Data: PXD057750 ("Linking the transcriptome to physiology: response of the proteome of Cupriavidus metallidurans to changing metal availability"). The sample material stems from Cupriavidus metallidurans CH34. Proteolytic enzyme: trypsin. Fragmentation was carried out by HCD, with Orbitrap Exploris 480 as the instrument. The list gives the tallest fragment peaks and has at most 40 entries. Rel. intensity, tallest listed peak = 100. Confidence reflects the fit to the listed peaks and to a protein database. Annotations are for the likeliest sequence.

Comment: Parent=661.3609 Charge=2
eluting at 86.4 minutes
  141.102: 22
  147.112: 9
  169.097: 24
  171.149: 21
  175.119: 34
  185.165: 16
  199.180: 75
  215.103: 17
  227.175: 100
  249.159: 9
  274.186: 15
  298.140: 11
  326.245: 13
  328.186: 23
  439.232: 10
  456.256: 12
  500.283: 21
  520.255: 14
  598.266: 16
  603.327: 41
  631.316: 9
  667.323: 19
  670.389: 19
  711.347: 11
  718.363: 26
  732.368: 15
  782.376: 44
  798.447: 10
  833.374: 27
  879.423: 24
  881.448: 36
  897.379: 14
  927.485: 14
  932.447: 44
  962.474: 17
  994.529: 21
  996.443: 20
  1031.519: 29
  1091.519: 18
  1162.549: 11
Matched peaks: y1 at 175.119; b2 at 215.103; b3 at 328.186; y7 at 782.376; y8 at 881.448; y9 at 994.529
Proposed peptides:
- VDILVNTSGFTR, probability 90%
PTMs: none
Mass error: +2.6 ppm
Explained intensity: 19%
Bond coverage: 5 of 11
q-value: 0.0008
Observed mass: 1320.707 Da
Order not fixed by the main ion series: V1-D2, N6-T11
Probable second peptide in the scan: M(ox)PAAPNIATTAEQGLPEVR, 3+, precursor 661.34. Ions: y2 at 274.186; y4 at 500.283; b6 at 598.266; y6 at 670.389; b7 at 711.347; y7 at 798.447; y8 at 927.485